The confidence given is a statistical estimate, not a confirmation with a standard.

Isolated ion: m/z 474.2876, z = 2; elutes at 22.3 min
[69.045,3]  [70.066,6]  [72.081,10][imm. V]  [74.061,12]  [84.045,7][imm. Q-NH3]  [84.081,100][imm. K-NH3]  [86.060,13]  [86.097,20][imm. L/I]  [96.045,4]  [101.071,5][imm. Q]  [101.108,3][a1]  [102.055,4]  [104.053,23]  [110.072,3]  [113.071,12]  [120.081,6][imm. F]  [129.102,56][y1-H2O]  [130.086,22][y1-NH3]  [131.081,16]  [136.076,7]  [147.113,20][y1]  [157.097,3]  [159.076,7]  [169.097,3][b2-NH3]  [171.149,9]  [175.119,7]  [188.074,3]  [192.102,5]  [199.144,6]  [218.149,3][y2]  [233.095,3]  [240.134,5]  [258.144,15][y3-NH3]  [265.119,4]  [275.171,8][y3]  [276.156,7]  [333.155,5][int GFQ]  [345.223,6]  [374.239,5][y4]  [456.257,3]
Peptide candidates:
1. KGFQLVGAK - 99%
Molecular formula: C44H74N12O11
Calculated mass: 946.5600 Da
Matched intensity: 62%
Protein match: Nucleoside diphosphate kinase (ndk, A0A0B6AKI2)
Taxon: Priestia megaterium
Residues the ladder does not order: K1-L5

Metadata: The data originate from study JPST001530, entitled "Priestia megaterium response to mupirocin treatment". The material is from Priestia megaterium NBRC 15308 = ATCC 14581. Recorded for this sample: strain: NBRC 15308 (ATCC 14581). Enzymatic digestion was performed using trypsin. MS used: Q Exactive.